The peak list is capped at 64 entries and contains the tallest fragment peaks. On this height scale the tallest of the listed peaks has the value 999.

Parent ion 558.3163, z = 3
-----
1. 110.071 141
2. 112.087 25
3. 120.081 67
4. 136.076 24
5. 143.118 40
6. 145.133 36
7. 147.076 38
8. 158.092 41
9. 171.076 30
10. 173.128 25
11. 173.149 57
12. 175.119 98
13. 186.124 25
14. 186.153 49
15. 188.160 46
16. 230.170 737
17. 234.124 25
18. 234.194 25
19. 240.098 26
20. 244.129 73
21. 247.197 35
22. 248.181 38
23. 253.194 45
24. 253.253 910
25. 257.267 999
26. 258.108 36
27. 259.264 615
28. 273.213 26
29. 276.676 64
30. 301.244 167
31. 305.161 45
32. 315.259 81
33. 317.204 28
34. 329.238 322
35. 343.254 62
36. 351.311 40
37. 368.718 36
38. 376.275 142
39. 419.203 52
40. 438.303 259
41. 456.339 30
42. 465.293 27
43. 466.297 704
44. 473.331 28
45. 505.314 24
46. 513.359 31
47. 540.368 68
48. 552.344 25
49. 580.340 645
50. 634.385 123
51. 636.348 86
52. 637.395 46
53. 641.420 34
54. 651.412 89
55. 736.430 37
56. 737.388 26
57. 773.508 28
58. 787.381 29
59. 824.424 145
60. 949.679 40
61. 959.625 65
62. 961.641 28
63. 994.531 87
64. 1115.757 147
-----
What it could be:
1) [TMT6plex]-VHNVGISTSLNFR	99%
Mods: a TMT 6/10/11-plex tag on the N-terminus; Bond coverage: 9 of 12; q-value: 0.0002; Residues whose order the peaks leave open: S9-F12
What each peak is:
immonium H 110.07
immonium R-NH3 112.09
immonium F 120.08
y1-NH3 158.09
y1 175.12
intact tag 230.17
a1 301.24
y2-NH3 305.16
b1 329.24
b5(2+) 368.72
y3-NH3 419.20
a2 438.30
b2 466.30
a3 552.34
b3 580.34
y5 636.35
b5 736.43
y6 737.39
y7 824.42
y9 994.53

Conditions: The analysed material came from Lathyrus oleraceus subsp. oleraceus. Sample details: material: seed protein isolate. Protease for the digest: trypsin. The mass spectrometer was Q Exactive.